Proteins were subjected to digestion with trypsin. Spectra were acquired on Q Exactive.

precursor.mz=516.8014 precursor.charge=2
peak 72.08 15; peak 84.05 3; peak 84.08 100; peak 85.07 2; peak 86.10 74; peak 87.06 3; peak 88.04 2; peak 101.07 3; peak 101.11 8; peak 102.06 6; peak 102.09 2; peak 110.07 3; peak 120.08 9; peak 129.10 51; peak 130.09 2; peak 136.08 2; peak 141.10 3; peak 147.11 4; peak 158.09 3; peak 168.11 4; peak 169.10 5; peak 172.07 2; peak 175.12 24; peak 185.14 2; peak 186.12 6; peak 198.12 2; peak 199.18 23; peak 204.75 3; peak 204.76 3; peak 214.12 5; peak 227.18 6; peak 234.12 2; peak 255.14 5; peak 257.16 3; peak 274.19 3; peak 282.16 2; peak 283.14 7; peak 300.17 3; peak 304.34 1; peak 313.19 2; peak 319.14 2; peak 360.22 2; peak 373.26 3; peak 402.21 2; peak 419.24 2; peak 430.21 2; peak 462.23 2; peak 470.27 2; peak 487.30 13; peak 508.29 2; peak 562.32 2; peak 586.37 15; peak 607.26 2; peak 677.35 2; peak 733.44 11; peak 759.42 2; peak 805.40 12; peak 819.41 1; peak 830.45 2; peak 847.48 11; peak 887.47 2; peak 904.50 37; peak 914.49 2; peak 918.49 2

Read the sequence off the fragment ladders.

Precursor m/z = 516.8014, charge = 2+, neutral mass = 1031.588 Da.

y series, reading in from the C-terminus, initial value water plus a proton (19.018):
y1 175.12: +156.10 = R
y2 274.19: +99.07 = V
y3 373.26: +99.07 = V
y4 487.30: +114.04 = N
y5 586.37: +99.07 = V
y6 733.44: +147.07 = F
y7 847.48: +114.04 = N
y8 904.50: +57.02 = G
From: last y ion; to: whole peptide (MH+); difference: 128.10 = K

b series, N-terminal residue first, counted from a proton (1.007):
b2 186.12: +185.11 = a gap consistent with G + K
b3 300.17: +114.05 = N
b? 759.42: +459.25 = a gap, not read here
Delta (MH+ - H2O - last b): 255.16 = a gap consistent with R + V

This spectrum was matched to KGNFVNVVR, which has a computed mass of 1031.588 Da.

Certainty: 0.99
Peak annotations: V immonium 72.08 | K-NH3 immonium 84.08 | N immonium 87.06 | a1 101.11 | F immonium 120.08 | y1-NH3 158.09 | b2-H2O 168.11 | b2-NH3 169.10 | y1 175.12 | b2 186.12 | y2-NH3 257.16 | y2 274.19 | b3-H2O 282.16 | b3-NH3 283.14 | b3 300.17 | VNV internal 313.19 | GNF internal 319.14 | y3 373.26 | b4-NH3 430.21 | y4-NH3 470.27 | y4 487.30 | p-NH3++ 508.29 | y5 586.37 | y6 733.44 | b7 759.42 | y7-NH3 830.45 | y7 847.48 | y8-NH3 887.47 | y8 904.50